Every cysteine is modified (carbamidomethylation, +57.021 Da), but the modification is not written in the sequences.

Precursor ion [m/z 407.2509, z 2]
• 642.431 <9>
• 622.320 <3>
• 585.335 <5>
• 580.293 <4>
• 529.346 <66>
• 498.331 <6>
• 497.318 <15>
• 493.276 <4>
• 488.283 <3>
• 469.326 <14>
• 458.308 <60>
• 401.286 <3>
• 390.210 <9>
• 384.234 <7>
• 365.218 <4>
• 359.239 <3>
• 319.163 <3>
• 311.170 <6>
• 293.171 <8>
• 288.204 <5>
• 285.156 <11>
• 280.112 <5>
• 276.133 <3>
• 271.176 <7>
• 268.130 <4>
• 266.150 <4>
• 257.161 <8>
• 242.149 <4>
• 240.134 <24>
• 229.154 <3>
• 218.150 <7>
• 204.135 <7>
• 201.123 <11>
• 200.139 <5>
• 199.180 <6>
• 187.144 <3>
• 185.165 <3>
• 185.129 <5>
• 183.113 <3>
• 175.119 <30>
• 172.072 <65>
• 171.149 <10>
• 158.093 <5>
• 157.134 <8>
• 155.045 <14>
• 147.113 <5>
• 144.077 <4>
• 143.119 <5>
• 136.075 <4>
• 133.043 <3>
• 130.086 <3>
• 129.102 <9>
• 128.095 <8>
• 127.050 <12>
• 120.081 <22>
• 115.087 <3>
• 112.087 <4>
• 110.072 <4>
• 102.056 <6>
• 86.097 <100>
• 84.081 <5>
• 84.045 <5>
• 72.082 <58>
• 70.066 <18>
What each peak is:
86.097 → imm(L/I)
112.087 → imm(R-NH3)
144.077 → a2+
155.045 → b2-NH3+
157.134 → internal-IA-CO
158.093 → y1-NH3+
172.072 → b2+
175.119 → y1+
185.129 → internal-IA
242.149 → internal-IAG
257.161 → a3+
268.130 → b3-NH3+
271.176 → y2-NH3+
285.156 → b3+
288.204 → y2+
401.286 → y3+
458.308 → y4+
529.346 → y5+
642.431 → y6+
Best match: GNIAGLIR
ID confidence: 99%
Next best: none found
PTMs: none
Formula: C35H64N12O10
Calculated mass: 812.4868 Da
Mass error: +0.5 ppm
Explained intensity: 53%
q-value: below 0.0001
Protein: Amidohydrolase-related domain-containing protein (FRAAL3070, Q0RL91)
Position in protein: 441-448
Neutral mass: 812.487 Da
Order not fixed by the main ion series: G1-N2
Likely also present: RLGGLVEGAFAK, charge 3, m/z 406.57; its peaks: y1+ 147.113, y2+ 218.150, y3+ 365.218, b4+ 384.234, y5+ 493.276, b5+ 497.318, y6+ 622.320

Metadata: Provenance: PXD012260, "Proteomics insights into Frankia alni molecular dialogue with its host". The sample originates from Frankia alni ACN14a. Conditions of this sample: strain: ACN14a. Protein cleavage by trypsin. Acquisition was done on Q Exactive.